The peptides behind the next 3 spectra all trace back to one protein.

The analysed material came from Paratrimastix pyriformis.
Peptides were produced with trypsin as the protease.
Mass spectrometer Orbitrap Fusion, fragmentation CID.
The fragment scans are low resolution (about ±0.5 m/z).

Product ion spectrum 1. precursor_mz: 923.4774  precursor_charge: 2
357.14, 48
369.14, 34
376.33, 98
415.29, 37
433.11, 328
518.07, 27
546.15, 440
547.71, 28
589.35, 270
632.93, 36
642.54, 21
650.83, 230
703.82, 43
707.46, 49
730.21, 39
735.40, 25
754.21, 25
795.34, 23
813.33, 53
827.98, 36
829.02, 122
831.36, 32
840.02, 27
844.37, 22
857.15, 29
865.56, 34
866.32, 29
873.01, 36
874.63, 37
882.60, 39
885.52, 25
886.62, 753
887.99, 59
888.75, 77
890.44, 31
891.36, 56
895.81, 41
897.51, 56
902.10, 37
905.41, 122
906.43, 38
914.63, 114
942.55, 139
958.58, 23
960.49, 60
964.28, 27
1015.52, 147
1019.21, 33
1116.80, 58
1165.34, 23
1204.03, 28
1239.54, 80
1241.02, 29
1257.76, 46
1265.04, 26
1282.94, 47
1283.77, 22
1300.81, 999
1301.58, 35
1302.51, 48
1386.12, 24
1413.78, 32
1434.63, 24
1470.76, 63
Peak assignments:
1300.81,y10
886.62,y6
546.15,b4
433.11,b3
589.35,y3
650.83,y10 2+
1015.52,y7
942.55,b8-H2O
829.02,y13 2+
914.63,p-H2O 2+
376.33,y1
1239.54,b11-H2O
1470.76,b13
960.49,b8
1116.80,y8
813.33,b7-H2O
1257.76,b11
415.29,b3-H2O
1413.78,y11
831.36,b7
Interpretation: (+42.01)-M(+15.99)QDLPSTEPTVNVK(+229.16)
Probability correct: 99%

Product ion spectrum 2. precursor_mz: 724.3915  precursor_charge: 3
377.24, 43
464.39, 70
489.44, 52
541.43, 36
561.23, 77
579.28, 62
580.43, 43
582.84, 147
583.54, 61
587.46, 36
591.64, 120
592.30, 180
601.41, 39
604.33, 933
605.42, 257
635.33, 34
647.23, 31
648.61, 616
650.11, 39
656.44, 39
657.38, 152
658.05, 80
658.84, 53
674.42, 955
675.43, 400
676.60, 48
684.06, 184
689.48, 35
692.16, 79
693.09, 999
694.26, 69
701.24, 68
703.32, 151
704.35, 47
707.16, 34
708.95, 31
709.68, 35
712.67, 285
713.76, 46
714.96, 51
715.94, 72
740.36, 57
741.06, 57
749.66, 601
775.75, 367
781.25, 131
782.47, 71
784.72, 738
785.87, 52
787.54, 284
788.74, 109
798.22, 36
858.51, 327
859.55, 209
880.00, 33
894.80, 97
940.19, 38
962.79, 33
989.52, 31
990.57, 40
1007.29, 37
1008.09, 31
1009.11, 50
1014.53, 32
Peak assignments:
693.09,b12 2+
674.42,y6
604.33,b4
784.72,y15 2+
648.61,b11-H2O 2+
749.66,b13 2+
675.43,y6 isotope
858.51,y8
787.54,y7
605.42,b4 isotope
859.55,y8 isotope
684.06,b12-H2O 2+
592.30,b10 2+
657.38,b11 2+ or y6-NH3
582.84,b10-H2O 2+
464.39,y4
377.24,y3
656.44,y6-H2O
989.52,y9
Interpretation: (+229.16)-TSSVPPPEGTMAIPLSTTR
Probability correct: 99%

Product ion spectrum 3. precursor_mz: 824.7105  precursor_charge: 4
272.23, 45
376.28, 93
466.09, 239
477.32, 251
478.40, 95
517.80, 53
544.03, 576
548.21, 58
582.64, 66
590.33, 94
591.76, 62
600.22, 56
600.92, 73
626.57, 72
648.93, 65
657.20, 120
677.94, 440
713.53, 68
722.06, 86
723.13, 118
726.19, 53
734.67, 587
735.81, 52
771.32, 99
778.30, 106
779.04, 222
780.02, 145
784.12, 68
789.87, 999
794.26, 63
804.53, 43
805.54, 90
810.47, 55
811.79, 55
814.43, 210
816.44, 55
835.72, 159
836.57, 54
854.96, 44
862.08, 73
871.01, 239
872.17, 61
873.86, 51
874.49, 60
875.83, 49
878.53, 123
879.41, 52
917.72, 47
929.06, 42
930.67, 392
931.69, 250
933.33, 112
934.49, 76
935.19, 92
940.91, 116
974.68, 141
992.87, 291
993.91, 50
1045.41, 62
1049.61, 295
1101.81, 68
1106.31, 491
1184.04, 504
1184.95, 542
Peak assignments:
544.03,y8 2+
1184.04,b19 2+
930.67,y7
992.87,b16 2+
477.32,y2
931.69,y7 isotope
466.09,y7 2+
871.01,b14 2+ or y14 2+
814.43,y13 2+
835.72,b13 2+
657.20,y10 2+
933.33,b7
478.40,y2 isotope
590.33,y3
376.28,y1
934.49,b7 isotope
Interpretation: (+229.16)-SLTESDATFDFIIANEIIRPGVSLTK(+229.16)
Probability correct: 99%

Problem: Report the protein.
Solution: Ribosome biogenesis protein YTM1 (PAPYR_5382, A0ABQ8UKU6).

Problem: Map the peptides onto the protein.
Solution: MQDLPSTEPTVNVK (1-14), TSSVPPPEGTMAIPLSTTR (19-37), SLTESDATFDFIIANEIIRPGVSLTK (46-71).

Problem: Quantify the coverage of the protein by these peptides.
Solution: 59 of 510 residues, which is 12%.